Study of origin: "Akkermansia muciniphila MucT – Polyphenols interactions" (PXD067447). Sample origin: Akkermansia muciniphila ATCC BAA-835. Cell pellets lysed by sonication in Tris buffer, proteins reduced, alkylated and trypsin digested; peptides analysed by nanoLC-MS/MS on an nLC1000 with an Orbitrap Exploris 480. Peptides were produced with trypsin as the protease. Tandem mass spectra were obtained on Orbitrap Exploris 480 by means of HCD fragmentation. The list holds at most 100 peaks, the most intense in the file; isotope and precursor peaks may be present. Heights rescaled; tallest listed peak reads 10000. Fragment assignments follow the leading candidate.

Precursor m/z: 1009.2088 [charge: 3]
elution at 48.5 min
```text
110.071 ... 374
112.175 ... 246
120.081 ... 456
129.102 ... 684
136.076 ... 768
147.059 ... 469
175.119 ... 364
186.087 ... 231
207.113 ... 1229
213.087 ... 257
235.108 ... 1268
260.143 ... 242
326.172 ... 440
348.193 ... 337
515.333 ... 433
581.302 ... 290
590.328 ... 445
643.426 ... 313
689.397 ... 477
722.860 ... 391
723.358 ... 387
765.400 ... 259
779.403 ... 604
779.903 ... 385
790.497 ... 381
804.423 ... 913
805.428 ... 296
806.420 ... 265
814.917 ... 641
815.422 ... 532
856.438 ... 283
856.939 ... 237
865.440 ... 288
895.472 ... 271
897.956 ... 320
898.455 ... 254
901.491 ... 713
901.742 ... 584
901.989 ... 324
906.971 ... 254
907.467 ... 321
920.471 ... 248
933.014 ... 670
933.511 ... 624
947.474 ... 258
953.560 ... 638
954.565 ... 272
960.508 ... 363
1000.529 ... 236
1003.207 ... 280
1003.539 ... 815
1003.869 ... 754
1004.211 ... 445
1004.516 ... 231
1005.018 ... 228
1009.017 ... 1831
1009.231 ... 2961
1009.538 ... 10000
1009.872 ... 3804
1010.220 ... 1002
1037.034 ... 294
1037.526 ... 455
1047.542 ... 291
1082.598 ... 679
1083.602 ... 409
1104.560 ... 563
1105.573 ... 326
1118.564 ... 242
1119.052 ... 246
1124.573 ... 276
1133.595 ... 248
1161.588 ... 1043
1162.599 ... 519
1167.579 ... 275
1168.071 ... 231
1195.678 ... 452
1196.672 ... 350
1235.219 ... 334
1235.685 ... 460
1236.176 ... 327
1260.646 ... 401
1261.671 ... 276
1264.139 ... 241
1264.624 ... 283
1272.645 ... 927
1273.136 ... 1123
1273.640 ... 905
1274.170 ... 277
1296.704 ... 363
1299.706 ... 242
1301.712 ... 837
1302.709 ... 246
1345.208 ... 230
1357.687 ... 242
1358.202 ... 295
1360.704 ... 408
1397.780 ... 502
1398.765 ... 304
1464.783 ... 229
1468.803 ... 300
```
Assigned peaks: 175.119 y1, 515.333 y5, 643.426 y6, 790.497 y7, 953.560 y8, 1082.598 y9, 1195.678 y10, 1397.780 y12, 1468.803 y13, 933.014 y17^2, 186.087 b2, 947.474 b8, 1161.588 b10, 581.302 b10^2, 722.860 b13^2, 779.403 b14^2, 814.917 b15^2, 865.440 b16^2, 1037.034 b19^2, 1118.564 b20^2, 806.420 b15-NH3^2, 856.438 b16-H2O^2, 906.971 b17-H2O^2, 907.467 b17-NH3^2, 1133.595 a10, 1003.207 p-H2O^3, 1003.539 p-NH3^3, 110.071 H immonium, 120.081 F immonium, 136.076 Y immonium, 723.358 b13^2 iso1, 779.903 b14^2 iso1, 815.422 b15^2 iso1, 856.939 b16-H2O^2 iso1, 933.511 y17^2 iso1, 954.565 y8 iso1, 1003.869 p-NH3^3 iso1, 1004.211 p-NH3^3 iso2, 1037.526 b19^2 iso1, 1083.602 y9 iso1, 1162.599 b10 iso1, 1196.672 y10 iso1
Leading candidate: NAGWQPRHTLPEGLATTLEYFKGILGR (confidence 0.99)
Modified residues: none | Monoisotopic mass: 3024.5934 Da | Share of listed intensity explained: 30% | Protein match: NAD-dependent epimerase/dehydratase (Amuc_0029, B2UL87) | Measured neutral mass: 3024.605 Da